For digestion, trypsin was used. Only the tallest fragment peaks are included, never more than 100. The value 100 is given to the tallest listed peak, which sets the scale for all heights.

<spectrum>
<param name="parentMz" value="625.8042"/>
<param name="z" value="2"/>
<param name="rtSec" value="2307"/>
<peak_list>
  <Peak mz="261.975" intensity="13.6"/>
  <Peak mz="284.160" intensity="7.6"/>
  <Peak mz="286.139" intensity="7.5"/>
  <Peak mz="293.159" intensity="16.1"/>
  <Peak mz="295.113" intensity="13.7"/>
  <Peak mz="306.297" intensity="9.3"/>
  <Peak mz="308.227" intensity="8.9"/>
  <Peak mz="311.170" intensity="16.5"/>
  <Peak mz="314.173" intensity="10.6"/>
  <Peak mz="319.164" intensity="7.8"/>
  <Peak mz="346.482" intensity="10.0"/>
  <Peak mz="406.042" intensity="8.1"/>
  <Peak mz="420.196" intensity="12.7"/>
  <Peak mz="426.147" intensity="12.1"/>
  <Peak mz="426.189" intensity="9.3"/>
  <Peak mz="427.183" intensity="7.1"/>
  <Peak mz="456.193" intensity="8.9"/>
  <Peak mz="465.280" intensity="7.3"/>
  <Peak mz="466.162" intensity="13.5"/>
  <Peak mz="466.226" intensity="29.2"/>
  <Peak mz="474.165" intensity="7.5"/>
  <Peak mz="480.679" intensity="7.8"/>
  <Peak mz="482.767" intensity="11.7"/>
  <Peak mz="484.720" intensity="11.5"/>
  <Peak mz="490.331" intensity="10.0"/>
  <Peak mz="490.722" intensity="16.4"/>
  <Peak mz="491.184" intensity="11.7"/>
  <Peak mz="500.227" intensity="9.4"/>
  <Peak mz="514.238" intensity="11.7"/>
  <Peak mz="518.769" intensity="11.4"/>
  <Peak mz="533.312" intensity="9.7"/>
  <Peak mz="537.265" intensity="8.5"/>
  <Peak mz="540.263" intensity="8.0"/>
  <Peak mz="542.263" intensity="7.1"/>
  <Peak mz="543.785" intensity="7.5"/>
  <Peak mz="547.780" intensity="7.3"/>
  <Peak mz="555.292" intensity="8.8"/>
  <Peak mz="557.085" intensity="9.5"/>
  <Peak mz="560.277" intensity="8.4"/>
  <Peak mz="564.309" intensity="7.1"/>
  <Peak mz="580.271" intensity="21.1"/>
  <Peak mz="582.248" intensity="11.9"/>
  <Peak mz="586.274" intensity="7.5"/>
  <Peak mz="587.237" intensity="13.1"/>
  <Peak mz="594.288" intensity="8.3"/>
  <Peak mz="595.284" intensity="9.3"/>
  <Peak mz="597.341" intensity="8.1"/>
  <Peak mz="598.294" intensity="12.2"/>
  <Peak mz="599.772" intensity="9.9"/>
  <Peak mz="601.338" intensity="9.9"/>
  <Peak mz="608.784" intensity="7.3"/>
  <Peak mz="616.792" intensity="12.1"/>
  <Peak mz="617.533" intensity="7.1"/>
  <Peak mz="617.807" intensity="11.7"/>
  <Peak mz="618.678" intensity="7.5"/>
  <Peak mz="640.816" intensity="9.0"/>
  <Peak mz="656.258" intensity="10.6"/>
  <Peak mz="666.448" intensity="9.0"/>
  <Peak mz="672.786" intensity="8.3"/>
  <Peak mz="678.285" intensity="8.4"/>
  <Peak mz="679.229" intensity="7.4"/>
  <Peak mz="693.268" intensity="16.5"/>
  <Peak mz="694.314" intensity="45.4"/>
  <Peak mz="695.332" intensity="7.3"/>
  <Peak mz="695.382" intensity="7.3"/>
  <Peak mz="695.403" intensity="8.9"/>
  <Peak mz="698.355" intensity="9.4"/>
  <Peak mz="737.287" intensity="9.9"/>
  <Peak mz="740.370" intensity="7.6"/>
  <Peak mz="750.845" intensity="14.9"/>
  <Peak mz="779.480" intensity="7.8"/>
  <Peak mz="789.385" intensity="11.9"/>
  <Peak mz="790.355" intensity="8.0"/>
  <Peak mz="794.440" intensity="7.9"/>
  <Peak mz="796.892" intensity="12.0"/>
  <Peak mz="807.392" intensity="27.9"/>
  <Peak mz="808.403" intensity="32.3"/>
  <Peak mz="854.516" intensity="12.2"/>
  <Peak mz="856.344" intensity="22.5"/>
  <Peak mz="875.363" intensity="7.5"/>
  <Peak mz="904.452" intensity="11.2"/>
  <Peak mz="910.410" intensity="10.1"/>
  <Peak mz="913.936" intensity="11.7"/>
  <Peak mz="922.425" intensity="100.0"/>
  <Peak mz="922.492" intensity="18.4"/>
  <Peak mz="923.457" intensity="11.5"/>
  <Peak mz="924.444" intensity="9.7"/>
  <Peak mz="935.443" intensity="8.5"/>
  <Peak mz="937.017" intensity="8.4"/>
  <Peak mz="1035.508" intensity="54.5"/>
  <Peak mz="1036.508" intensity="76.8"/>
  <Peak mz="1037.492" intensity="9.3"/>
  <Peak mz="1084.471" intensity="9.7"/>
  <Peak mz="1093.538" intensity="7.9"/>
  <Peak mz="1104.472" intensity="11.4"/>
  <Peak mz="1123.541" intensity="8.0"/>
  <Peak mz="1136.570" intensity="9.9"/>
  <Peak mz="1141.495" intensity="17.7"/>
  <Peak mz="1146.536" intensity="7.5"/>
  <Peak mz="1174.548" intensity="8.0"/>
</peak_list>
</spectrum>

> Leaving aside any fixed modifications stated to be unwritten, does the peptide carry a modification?
The answer is no.

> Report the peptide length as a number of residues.
11 residues in total.

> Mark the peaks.
m/z 319.164: y3
m/z 466.226: y4
m/z 580.271: y5
m/z 694.314: y6
m/z 807.392: y7
m/z 922.425: y8
m/z 1035.508: y9
m/z 1136.570: y10
m/z 789.385: y7-H2O
m/z 560.277: y10-NH3++
m/z 311.170: b3-H2O
m/z 427.183: b4-NH3
m/z 540.263: b5-NH3
m/z 616.792: parent-H2O++
m/z 491.184: internal-NNFD

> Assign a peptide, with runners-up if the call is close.
NTIDINNFDGK
Chance of being right: 99%
Not ruled out: none found

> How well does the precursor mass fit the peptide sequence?
Theoretical m/z 625.8042; mass error 0.0 ppm.